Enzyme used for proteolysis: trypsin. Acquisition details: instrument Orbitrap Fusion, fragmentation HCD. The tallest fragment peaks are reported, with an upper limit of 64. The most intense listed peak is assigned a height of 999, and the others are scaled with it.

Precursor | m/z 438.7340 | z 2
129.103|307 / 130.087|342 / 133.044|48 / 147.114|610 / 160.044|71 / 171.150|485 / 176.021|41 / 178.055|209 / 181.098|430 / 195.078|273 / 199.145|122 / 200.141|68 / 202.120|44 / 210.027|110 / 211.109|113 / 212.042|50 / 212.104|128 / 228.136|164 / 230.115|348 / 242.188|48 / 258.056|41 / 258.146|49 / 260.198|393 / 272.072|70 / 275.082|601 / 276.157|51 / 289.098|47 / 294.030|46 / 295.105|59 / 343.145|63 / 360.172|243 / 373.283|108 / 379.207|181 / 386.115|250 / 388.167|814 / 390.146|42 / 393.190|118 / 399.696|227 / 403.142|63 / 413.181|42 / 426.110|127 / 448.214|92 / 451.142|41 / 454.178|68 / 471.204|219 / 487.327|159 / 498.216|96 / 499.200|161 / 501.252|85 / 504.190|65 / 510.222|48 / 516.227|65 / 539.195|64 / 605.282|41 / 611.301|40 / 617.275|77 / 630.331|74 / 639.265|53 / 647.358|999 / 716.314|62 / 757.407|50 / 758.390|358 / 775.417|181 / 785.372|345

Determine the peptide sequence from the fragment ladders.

Precursor neutral mass is 875.453 Da (m/z 438.7340, charge state 2+).

y series, C-terminal residue first, counted from water plus a proton (19.018):
y1 147.114: +128.096 = K
y2 260.198: +113.084 = L/I
y3 373.283: +113.085 = L/I
y4 487.327: +114.044 = N
y5 647.358: +160.031 = C(+57.02)
y6 775.417: +128.059 = Q
From the last y ion up to MH+: 101.04 = T

Starting from a proton (1.007), the b series reads from the N-terminus:
b2 230.115: +229.108 = a gap that may be Q + T (this step gives no order)
b3 390.146: +160.031 = C(+57.02)
b4 504.190: +114.044 = N
b5 617.275: +113.085 = L/I
Interval from the last b ion to the full peptide (MH+ less H2O): 241.18 = a gap that may be K + L/I (this step gives no order)

Calculated mass 875.453 Da; matched peptide TQC(cam)NIIK. The ladders do not distinguish L from I.

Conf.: 0.99
Fragment assignments: 647.358 = y5; 388.167 = internal C(cam)NI; 147.114 = y1; 260.198 = y2; 758.390 = y6-NH3; 230.115 = b2; 130.087 = y1-NH3; 129.103 = y1-H2O; 775.417 = y6; 487.327 = y4; 212.104 = b2-H2O; 373.283 = y3; 501.252 = internal C(cam)NII; 617.275 = b5; 630.331 = y5-NH3; 504.190 = b4; 516.227 = internal QC(cam)NI; 403.142 = internal QC(cam)N; 133.044 = Imm-C(cam); 242.188 = y2-H2O; 202.120 = a2; 390.146 = b3